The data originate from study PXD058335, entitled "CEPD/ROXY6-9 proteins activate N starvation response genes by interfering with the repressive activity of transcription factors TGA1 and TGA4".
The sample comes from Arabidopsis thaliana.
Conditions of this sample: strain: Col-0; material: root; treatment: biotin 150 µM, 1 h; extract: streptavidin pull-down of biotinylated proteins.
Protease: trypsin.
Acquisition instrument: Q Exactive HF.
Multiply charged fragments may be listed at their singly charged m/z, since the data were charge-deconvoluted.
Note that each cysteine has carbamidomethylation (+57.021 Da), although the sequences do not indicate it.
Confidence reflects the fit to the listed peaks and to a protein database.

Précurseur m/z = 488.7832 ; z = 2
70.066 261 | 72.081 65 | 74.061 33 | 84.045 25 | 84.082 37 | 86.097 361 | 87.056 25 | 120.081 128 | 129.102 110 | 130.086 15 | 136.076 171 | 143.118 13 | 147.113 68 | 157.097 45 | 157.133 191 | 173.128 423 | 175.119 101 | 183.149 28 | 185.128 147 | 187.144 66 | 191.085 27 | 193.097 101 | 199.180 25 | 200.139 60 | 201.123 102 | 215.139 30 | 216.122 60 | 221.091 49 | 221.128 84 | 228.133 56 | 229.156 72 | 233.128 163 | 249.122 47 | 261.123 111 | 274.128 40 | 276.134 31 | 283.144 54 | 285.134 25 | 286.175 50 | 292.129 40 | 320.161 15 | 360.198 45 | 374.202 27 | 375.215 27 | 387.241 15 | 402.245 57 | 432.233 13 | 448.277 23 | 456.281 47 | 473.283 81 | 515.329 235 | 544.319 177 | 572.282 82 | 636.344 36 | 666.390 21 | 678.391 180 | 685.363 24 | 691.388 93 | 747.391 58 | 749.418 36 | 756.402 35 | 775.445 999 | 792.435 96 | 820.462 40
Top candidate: ALTFAIANR
Est. probability: 0.99
Competing matches: n/a
Mods: none
Calculated monoisotopic mass: 975.5502 Da
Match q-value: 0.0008
Labelled peaks: immonium T 74.061, immonium L/I 86.097, immonium N 87.056, immonium F 120.081, a2 157.133, y1 175.119, b2 185.128, b3 286.175, int TFA 320.161, y3 360.198, y4 473.283, y5 544.319, y6 691.388, y7 792.435